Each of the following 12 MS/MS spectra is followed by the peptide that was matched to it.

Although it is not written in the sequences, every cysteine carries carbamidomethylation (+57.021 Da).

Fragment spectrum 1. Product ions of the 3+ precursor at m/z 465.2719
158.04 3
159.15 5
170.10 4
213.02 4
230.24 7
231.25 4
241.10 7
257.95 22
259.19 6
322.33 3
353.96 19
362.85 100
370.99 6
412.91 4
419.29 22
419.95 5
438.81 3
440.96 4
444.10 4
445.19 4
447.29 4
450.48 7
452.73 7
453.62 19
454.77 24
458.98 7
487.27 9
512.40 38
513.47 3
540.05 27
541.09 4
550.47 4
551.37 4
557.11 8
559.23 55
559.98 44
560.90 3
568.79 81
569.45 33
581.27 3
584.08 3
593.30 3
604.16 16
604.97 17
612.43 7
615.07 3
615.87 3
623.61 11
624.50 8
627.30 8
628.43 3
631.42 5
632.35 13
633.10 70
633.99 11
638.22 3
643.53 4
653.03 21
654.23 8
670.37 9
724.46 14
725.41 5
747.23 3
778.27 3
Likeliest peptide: WAIDALPPAKPSK (confidence 99%)
Fragment ions:
b2: 257.95
y7++: 362.85
y8++: 419.29
y9++: 454.77
y10++: 512.40
b5: 557.11
y11++: 568.79
y12++: 604.16
y6: 627.30
y6 isotope: 628.43
b6: 670.37
y7: 724.46
y7 isotope: 725.41

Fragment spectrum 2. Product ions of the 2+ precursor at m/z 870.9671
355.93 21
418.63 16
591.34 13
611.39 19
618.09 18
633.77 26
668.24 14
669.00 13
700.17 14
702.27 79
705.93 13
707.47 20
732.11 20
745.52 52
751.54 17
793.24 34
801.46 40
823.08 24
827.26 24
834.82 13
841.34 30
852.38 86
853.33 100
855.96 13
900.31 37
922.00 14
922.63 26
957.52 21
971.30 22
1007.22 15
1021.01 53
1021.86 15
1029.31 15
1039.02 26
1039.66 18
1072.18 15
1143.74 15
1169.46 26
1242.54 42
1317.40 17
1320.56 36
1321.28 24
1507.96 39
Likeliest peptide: LGGATVVATAVVPDDVEK (confidence 90%)
Fragment ions:
y6: 702.27
y7: 801.46
b10: 841.34
y8: 900.31
y9: 971.30
b12: 1039.66
y12: 1242.54

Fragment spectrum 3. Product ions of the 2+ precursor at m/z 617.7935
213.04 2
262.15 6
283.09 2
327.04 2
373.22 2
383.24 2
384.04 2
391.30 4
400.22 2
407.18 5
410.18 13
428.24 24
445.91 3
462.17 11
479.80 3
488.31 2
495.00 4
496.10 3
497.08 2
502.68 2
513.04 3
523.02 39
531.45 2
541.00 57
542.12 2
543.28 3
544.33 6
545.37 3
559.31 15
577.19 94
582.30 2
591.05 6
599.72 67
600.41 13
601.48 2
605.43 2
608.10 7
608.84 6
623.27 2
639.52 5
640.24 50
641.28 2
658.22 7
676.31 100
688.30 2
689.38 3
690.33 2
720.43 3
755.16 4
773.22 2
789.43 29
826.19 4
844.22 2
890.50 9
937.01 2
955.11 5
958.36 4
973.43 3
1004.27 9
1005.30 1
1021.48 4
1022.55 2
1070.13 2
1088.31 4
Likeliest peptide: ETNTLVDAEDK (confidence 99%)
Fragment ions:
b2-H2O: 213.04
y2: 262.15
y3-H2O: 373.22
y3: 391.30
b4-H2O: 428.24
y4: 462.17
b5: 559.31
y5: 577.19
parent-H2O++: 608.84
b6-H2O: 640.24
y6: 676.31
b7: 773.22
y7: 789.43
y8: 890.50
b9: 973.43
y9: 1004.27
y9 isotope: 1005.30

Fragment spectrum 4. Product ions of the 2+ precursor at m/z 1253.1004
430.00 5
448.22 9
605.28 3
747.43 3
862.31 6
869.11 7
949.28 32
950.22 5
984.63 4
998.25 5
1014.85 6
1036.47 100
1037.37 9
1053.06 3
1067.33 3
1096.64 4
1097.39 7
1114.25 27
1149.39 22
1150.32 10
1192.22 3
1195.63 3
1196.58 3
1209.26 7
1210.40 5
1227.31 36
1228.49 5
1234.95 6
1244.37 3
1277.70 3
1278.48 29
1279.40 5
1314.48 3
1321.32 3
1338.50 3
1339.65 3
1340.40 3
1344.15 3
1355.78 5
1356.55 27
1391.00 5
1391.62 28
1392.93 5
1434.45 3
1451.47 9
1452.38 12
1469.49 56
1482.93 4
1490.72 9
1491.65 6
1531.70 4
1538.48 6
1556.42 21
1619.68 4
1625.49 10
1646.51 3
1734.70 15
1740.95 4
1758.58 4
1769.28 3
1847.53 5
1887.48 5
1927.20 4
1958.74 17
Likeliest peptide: NLDSEVLDEVIEISSDEAVETAK (confidence 99%)
Fragment ions:
b4: 430.00
y4: 448.22
y7: 747.43
y8: 862.31
b8-NH3: 869.11
y9: 949.28
y9 isotope: 950.22
b9-NH3: 998.25
y10: 1036.47
y10 isotope: 1037.37
b10-NH3: 1097.39
b10: 1114.25
y11: 1149.39
y11 isotope: 1150.32
b11: 1227.31
b11 isotope: 1228.49
y12: 1278.48
y12 isotope: 1279.40
b12-H2O: 1338.50
b12: 1356.55
y13: 1391.62
b13-H2O: 1451.47
b13: 1469.49
y14: 1490.72
y14 isotope: 1491.65
b14: 1556.42
y15: 1619.68
b15-H2O: 1625.49
y16: 1734.70
b16: 1758.58
b18: 1958.74

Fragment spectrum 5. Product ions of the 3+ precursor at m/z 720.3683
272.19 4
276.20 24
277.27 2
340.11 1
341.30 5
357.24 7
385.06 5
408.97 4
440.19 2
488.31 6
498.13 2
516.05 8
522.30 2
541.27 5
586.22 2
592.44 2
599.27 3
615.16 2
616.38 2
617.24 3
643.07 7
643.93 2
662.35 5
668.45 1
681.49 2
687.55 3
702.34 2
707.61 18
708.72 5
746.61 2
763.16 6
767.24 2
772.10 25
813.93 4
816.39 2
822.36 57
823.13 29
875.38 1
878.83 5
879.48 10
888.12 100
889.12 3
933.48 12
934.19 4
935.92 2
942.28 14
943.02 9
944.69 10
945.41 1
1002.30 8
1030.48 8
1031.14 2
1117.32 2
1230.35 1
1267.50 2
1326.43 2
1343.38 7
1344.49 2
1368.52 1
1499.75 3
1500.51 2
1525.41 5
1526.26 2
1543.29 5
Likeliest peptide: VGDIMTEENQLITVKPDTR (confidence 99%)
Fragment ions:
y2: 276.20
b4: 385.06
b5: 516.05
b6: 617.24
y11++: 643.07
y12++: 707.61
y13++ or b14++: 772.10
y7: 816.39
y14++: 822.36
y15-H2O++: 878.83
y15++: 888.12
b17-H2O++: 933.48
b17++: 942.28
y16++: 944.69
y18++: 1030.48
b10: 1117.32
b11: 1230.35
b12: 1343.38
b12 isotope: 1344.49

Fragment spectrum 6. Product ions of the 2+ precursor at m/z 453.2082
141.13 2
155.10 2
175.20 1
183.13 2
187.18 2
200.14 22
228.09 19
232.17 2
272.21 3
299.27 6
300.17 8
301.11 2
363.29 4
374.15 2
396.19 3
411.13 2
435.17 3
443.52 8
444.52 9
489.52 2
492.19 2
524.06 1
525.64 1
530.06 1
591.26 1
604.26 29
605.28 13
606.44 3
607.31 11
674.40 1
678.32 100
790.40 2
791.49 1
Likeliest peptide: NIADEMGR (confidence 99%)
Fragment ions:
y1: 175.20
a2: 200.14
b2: 228.09
y2: 232.17
b3: 299.27
y3: 363.29
parent-H2O++: 444.52
y4: 492.19
y5: 607.31
y6: 678.32

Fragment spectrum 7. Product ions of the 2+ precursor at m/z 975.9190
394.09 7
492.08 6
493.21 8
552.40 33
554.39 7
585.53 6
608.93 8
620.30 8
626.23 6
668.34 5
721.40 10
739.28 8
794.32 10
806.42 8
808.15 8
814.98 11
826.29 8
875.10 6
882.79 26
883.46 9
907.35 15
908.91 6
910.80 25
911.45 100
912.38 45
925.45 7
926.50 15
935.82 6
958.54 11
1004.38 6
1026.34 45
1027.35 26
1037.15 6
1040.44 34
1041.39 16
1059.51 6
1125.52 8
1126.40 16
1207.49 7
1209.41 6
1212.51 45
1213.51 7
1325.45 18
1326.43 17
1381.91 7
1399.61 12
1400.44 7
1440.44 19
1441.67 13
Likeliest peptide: GPDAGLDLSVDPFDGCCR (confidence 90%)
Fragment ions:
b6-H2O: 493.21
y4: 552.40
y9-H2O++: 554.39
b7: 626.23
b8-H2O: 721.40
b8: 739.28
b9: 826.29
b10-H2O: 907.35
y7: 911.45
y7 isotope: 912.38
b10: 925.45
y8: 1026.34
y8 isotope: 1027.35
b11: 1040.44
b11 isotope: 1041.39
y9: 1125.52
y10: 1212.51
y10 isotope: 1213.51
y11: 1325.45
y11 isotope: 1326.43
b14: 1399.61
b14 isotope: 1400.44
y12: 1440.44

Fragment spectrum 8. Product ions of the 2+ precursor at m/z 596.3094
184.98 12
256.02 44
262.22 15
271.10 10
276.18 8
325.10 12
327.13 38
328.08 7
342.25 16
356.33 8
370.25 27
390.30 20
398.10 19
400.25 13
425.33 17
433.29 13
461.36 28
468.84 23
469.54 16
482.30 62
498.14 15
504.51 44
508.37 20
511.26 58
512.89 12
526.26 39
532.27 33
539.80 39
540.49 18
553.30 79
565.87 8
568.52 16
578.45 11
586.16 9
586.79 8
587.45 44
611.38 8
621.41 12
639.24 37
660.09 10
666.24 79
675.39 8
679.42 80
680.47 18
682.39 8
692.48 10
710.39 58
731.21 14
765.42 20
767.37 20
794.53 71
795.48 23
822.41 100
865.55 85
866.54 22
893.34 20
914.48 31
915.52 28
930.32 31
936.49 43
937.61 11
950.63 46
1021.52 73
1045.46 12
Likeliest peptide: [+42.0106]-AAAAADFAASKR (confidence 98%)
Fragment ions:
b2: 184.98
b3: 256.02
b4: 327.13
a5: 370.25
y3: 390.30
b5: 398.10
y8++: 433.29
y4: 461.36
y9++: 468.84
y10++: 504.51
y5: 532.27
y11++: 539.80
parent-H2O++: 587.45
y6: 679.42
y6 isotope: 680.47
b8: 731.21
y7: 794.53
y7 isotope: 795.48
y8: 865.55
y8 isotope: 866.54
y9: 936.49
y9 isotope: 937.61

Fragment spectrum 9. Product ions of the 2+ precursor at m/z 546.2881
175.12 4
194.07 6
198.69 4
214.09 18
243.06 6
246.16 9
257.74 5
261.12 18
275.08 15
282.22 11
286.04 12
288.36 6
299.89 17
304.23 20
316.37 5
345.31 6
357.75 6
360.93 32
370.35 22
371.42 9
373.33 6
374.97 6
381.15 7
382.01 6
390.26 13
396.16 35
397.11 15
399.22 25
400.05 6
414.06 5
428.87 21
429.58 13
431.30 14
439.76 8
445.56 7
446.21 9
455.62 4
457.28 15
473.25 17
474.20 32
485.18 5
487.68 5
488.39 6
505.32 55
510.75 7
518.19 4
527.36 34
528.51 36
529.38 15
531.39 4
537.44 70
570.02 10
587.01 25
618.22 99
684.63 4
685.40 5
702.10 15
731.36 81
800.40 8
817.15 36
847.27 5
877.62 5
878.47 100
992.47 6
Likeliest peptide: VNFLLDDQK (confidence 99%)
Fragment ions:
b2: 214.09
y2: 275.08
b3: 360.93
y3: 390.26
y7++: 439.76
a4: 446.21
b4-NH3: 457.28
b4: 474.20
y4: 505.32
parent-H2O++: 537.44
y5: 618.22
b6-NH3: 685.40
b6: 702.10
y6: 731.36
b7-NH3: 800.40
b7: 817.15
y7: 878.47
y8: 992.47

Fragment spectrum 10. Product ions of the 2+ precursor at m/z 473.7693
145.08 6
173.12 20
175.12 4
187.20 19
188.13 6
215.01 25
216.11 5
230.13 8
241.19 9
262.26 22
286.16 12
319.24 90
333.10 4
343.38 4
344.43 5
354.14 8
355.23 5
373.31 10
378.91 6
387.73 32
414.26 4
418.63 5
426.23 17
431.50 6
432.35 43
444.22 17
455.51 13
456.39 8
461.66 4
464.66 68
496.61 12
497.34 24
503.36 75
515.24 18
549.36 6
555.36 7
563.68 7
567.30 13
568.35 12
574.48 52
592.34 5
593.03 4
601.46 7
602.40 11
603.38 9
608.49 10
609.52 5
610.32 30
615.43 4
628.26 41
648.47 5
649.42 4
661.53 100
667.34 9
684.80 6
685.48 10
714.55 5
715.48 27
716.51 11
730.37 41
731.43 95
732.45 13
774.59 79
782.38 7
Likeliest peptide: TALSAALGSR (confidence 99%)
Fragment ions:
a2: 145.08
b2: 173.12
y1: 175.12
y2: 262.26
b3: 286.16
y3: 319.24
b4: 373.31
y8++: 387.73
b5-H2O: 426.23
y4: 432.35
b5: 444.22
parent-H2O++: 464.66
b6-H2O: 497.34
y5: 503.36
b6: 515.24
y6: 574.48
b7-H2O: 610.32
b7: 628.26
y7: 661.53
b8-H2O: 667.34
b8: 685.48
y8: 774.59

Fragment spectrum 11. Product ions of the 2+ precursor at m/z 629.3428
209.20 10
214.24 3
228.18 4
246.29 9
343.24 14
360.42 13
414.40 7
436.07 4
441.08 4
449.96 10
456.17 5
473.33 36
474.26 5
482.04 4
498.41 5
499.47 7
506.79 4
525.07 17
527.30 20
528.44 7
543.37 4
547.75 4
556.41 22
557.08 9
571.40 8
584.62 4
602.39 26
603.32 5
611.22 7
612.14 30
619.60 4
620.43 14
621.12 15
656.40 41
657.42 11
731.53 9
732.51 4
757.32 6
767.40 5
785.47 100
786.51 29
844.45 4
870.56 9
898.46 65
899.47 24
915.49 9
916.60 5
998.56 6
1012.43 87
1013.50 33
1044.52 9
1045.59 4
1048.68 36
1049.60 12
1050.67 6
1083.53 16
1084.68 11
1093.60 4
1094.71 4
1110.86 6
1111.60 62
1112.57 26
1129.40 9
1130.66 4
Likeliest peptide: GREALEEINVK (confidence 99%)
Fragment ions:
b2: 214.24
y2-H2O: 228.18
y2: 246.29
b3: 343.24
y3: 360.42
y4: 473.33
y4 isotope: 474.26
b5: 527.30
b5 isotope: 528.44
b10++: 556.41
y5: 602.39
y5 isotope: 603.32
parent-H2O++: 620.43
b6: 656.40
b6 isotope: 657.42
y6: 731.53
y6 isotope: 732.51
b7-H2O: 767.40
b7: 785.47
b7 isotope: 786.51
y7: 844.45
b8: 898.46
b8 isotope: 899.47
y8: 915.49
y8 isotope: 916.60
b9: 1012.43
b9 isotope: 1013.50
y9: 1044.52
y9 isotope: 1045.59
b10-H2O: 1093.60
b10-NH3: 1094.71
b10: 1111.60
b10 isotope: 1112.57

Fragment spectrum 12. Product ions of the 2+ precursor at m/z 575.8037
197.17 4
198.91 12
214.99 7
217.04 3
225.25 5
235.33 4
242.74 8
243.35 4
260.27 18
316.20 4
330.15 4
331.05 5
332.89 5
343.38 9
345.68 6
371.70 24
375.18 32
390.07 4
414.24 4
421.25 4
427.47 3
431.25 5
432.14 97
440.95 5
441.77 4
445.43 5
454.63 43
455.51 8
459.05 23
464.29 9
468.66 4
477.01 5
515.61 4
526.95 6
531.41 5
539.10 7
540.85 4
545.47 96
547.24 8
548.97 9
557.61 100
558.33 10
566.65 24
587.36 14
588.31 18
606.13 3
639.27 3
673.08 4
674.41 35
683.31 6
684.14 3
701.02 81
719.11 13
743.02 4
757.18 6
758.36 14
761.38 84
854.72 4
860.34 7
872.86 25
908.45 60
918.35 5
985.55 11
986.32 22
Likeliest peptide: ELFSELGDLK (confidence 99%)
Fragment ions:
a2: 214.99
b2-H2O: 225.25
y2: 260.27
y3: 375.18
b3: 390.07
y4-H2O: 414.24
y4: 432.14
y8++: 454.63
b4-H2O: 459.05
y5: 545.47
parent-H2O++: 566.65
b5-H2O: 588.31
b5: 606.13
y6: 674.41
b6: 719.11
b7-H2O: 758.36
y7: 761.38
y8: 908.45
b9-H2O: 986.32

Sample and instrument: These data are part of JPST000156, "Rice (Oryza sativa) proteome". Taxonomy: Oryza sativa. enzyme=trypsin. Source instrument: LTQ Orbitrap. Fragment tolerance: 0.5 m/z.